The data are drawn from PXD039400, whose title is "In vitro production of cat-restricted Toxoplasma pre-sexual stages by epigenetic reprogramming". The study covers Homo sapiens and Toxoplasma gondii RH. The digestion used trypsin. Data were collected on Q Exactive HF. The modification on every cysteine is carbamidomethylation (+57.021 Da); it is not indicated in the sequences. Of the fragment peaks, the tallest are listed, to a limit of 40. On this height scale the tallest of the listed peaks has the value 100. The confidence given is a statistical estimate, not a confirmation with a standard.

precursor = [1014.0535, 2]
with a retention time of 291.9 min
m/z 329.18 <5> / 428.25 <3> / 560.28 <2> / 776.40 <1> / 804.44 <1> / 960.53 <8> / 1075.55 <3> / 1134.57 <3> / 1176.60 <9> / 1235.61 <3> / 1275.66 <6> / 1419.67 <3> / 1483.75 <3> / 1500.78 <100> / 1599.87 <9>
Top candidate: TVQVVPQVTDAIQAW(diox)IAR (very low)
Neutral mass: 2026.092 Da
Fragment ions:
| m/z | ion |
|---|---|
| 329.18 | b3 |
| 428.25 | b4 |
| 560.28 | y4-NH3 |
| 776.40 | y6 |
| 960.53 | y8 |
| 1075.55 | y9 |
| 1176.60 | y10 |
| 1275.66 | y11 |
| 1483.75 | y13-NH3 |
| 1500.78 | y13 |